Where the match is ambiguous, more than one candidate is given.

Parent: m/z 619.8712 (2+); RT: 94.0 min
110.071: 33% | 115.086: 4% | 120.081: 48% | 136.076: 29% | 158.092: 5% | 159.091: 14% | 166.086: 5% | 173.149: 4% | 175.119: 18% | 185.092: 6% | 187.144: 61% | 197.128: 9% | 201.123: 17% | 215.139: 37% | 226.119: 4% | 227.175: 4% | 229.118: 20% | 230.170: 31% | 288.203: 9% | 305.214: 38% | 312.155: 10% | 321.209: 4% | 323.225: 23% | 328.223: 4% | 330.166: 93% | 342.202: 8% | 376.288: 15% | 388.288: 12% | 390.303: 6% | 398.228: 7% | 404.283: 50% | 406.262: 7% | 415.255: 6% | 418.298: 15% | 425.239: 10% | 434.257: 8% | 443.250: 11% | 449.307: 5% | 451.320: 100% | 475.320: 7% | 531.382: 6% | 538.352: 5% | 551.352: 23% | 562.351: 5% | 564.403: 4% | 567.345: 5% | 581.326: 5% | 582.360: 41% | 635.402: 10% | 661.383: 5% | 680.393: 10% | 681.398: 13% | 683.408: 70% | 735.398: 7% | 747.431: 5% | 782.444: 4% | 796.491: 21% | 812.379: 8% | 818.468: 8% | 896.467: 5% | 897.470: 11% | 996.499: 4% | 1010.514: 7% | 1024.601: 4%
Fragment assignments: 451.320: y1, 330.166: b3, 683.408: y3, 187.144: a2, 582.360: y2, 305.214: whole tag, 215.139: b2, 796.491: y4, 229.118: int. LD, 201.123: int. LD-CO, 443.250: b4, 312.155: b3-H2O, 425.239: b4-H2O, 197.128: b2-H2O, 342.202: int. LDL, 415.255: a4, 227.175: int. LL, 1024.601: y6, 328.223: int. LLT
Putative peptide: TLDLLTMK[+304.2071]
Confidence in the match: near certain, 99%
Could also be: none in contention
Elemental formula: C49[13C]7H100N10[15N]2O16S; Calculated mass: 1237.7277 Da; Matched intensity: 52%; Source protein: Septin-10 (Septin10, Q8C650); Position in protein: 161-168; Residues the ladder does not order: T1-L2

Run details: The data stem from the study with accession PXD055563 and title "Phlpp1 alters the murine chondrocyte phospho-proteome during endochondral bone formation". Species sampled: Mus musculus. Experimental condition: material: chondrocytes; extract: total protein (unenriched); fraction: 07. Digestion was done with trypsin. The experiment used Orbitrap Fusion Lumos as its mass spectrometer.